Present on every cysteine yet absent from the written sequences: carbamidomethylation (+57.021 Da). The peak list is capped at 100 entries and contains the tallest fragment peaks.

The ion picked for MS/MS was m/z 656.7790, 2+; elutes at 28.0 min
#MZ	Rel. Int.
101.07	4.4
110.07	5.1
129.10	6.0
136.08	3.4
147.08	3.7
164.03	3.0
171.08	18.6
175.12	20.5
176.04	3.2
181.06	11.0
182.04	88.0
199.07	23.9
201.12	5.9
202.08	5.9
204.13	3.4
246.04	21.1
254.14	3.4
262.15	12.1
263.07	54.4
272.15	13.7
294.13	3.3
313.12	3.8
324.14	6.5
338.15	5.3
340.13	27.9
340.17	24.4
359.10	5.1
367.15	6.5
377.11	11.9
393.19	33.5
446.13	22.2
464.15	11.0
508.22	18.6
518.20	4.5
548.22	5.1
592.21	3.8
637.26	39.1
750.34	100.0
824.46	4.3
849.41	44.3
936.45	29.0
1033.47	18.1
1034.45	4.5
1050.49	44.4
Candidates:
1) DM(ox)NSVIEDMSR - 99%
Chemical formula: C50H85N15O22S2 | Mass error: -0.0 ppm
Fragment annotation: 175.12 is y1; 199.07 is b2-CH4SO; 202.08 is internal NS; 262.15 is y2; 263.07 is b2; 313.12 is b3-CH4SO; 359.10 is b3-H2O; 377.11 is b3; 393.19 is y3; 446.13 is b4-H2O; 464.15 is b4; 508.22 is y4; 637.26 is y5; 750.34 is y6; 849.41 is y7; 936.45 is y8; 1033.47 is y9-NH3; 1050.49 is y9

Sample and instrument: Organism(s): Myxococcus xanthus DK 1622. Sample conditions: strain: DK1622 derivative. Proteins were digested with trypsin. The mass spectrometer used for acquisition was Q Exactive.